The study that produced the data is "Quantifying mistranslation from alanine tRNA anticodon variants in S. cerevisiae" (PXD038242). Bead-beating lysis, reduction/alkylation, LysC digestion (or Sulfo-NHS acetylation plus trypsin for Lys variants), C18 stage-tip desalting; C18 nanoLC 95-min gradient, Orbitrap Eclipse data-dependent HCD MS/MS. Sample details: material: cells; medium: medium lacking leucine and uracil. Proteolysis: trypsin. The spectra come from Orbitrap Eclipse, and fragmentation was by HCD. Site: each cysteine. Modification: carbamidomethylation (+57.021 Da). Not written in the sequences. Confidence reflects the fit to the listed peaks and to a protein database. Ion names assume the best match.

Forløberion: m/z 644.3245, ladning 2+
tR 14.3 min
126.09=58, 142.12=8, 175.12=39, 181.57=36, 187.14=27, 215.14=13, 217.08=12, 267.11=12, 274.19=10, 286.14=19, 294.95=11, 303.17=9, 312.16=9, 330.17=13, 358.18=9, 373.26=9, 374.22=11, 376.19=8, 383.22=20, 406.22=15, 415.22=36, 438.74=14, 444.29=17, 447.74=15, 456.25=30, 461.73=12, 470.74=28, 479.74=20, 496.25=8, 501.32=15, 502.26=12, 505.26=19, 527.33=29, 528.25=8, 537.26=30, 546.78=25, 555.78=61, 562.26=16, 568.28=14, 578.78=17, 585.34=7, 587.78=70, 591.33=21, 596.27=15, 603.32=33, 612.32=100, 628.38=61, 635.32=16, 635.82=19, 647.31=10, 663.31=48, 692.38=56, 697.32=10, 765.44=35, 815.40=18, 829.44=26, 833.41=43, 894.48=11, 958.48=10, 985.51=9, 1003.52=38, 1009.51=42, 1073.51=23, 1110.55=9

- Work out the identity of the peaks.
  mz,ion
175.12,y1
274.19,y2
373.26,y3
444.29,y4
591.33,y5
692.38,y6
829.44,y7
415.22,y7²⁺
958.48,y8
479.74,y8²⁺
1073.51,y9
537.26,y9²⁺
587.78,y10²⁺
215.14,b2
330.17,b3
596.27,b5
697.32,b6
527.33,y5-CH4SO
628.38,y6-CH4SO
765.44,y7-CH4SO
383.22,y7-CH4SO²⁺
406.22,y7-H2O²⁺
894.48,y8-CH4SO
447.74,y8-CH4SO²⁺
470.74,y8-H2O²⁺
1009.51,y9-CH4SO
505.26,y9-CH4SO²⁺
528.25,y9-H2O²⁺
1110.55,y10-CH4SO
555.78,y10-CH4SO²⁺
578.78,y10-H2O²⁺
312.16,b3-H2O
187.14,a2
568.28,a5
612.32,prec-CH4SO²⁺
635.32,prec-H2O²⁺
635.82,prec-H2O²⁺ isotope

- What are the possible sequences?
  ITDEHTM[Oxidation]AVVR
Est. probability: 0.99
Runners-up: none

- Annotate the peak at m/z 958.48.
  Peak at m/z 958.48, assigned y8: the last 8 residues (EHTMAVVR), charge 1+.

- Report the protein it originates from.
  Protein ARG5,6, mitochondrial (ARG5,6, Q01217), residues 159 to 169.

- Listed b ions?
  b2, b3, b5 and b6.